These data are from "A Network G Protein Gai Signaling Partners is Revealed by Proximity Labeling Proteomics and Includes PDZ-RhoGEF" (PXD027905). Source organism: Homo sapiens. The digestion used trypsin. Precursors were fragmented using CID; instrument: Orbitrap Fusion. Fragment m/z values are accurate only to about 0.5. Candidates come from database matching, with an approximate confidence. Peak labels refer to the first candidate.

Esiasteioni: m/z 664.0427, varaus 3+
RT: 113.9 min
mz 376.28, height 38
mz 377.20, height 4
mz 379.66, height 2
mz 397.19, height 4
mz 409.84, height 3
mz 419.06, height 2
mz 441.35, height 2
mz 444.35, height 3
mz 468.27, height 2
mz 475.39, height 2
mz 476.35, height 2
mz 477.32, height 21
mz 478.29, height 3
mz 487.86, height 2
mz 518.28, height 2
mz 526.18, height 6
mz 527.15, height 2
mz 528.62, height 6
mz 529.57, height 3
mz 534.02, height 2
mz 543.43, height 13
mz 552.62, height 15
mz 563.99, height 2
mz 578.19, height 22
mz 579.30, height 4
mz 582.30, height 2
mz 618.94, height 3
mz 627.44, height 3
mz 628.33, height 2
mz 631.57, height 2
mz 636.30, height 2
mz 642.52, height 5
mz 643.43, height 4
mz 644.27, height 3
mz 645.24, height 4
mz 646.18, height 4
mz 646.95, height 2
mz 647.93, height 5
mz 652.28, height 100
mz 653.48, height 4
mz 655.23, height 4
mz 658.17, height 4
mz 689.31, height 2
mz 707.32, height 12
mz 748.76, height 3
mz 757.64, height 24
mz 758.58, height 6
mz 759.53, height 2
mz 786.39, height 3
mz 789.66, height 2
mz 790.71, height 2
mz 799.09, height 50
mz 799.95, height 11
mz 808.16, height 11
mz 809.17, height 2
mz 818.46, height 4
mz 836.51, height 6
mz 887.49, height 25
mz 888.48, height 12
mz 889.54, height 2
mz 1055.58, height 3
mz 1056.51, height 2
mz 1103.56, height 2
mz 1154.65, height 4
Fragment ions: 376.28: y1 | 377.20: y1 iso1 | 477.32: y2 | 478.29: y2 iso1 | 543.43: y8-H2O²⁺ | 552.62: y8²⁺ | 578.19: y3 or b9²⁺ | 627.44: b4-H2O | 642.52: b10²⁺ | 645.24: b4 | 689.31: y4-H2O | 707.32: y4 | 757.64: b12²⁺ | 799.09: b13-H2O²⁺ | 808.16: b13²⁺ | 818.46: y5-H2O | 836.51: y5 | 887.49: b6 | 888.48: b6 iso1 | 1055.58: b8 | 1056.51: b8 iso1 | 1103.56: y8 | 1154.65: b9
Putative peptide: [+229.1629]-SSQLLEPAVEETTK[+229.1629]
P(correct): 99%
Explained intensity: 56% | Bond coverage: 7 of 13 | Protein: Protein ELYS (AHCTF1, Q8WYP5) | Protein positions: 1846-1859 | Neutral mass: 1989.106 Da